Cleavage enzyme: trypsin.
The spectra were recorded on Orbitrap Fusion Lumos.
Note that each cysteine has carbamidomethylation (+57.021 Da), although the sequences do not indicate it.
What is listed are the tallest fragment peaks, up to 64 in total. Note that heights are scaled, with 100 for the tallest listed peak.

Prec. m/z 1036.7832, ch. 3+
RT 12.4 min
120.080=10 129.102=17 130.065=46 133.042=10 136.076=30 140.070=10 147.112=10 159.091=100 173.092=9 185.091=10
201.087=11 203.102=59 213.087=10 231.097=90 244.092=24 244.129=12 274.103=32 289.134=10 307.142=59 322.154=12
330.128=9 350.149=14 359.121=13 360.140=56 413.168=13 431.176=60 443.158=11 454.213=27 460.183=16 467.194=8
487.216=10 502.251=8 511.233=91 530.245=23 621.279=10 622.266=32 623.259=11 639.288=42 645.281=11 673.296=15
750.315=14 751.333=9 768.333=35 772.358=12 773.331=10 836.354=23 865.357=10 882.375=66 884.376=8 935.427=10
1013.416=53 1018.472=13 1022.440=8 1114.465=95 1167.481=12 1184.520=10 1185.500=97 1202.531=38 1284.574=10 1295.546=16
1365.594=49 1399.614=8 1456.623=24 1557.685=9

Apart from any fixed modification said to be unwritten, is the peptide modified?
Negative.

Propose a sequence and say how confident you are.
TEEAVDQDKWYWTGDVATMNEQGFCK, 99%

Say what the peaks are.
159.091	immonium W
1185.500	y10
1114.465	y9
511.233	y4
231.097	b2
882.375	y7
431.176	b4
203.102	a2
307.142	y2
360.140	b3
1013.416	y8
1365.594	b11
639.288	y5
1202.531	b10
768.333	y6
622.266	y5-NH3
274.103	int TGD
136.076	immonium Y
454.213	y3
1456.623	y13
244.092	int DQ
530.245	b5
129.102	y1-H2O
460.183	int WTGD
350.149	int WY
359.121	int DQD
413.168	b4-H2O
1167.481	y10-H2O
244.129	int DK
322.154	int WY-CO
201.087	int EA
133.042	immonium C(cam)
147.112	y1
487.216	int DQDK
1284.574	y11
773.331	b7
289.134	y2-H2O
1184.520	b10-H2O
865.357	y7-NH3
120.080	immonium F
213.087	b2-H2O
173.092	int AT
330.128	int EEA
502.251	a5

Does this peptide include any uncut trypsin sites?
n = 1; after K9.

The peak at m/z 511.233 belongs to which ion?
m/z 511.233 is labelled y4, which refers to the last 4 residues (GFCK), charge 1+.

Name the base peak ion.
The peak at m/z 159.091 belongs to immonium W, i.e. the immonium ion of tryptophan.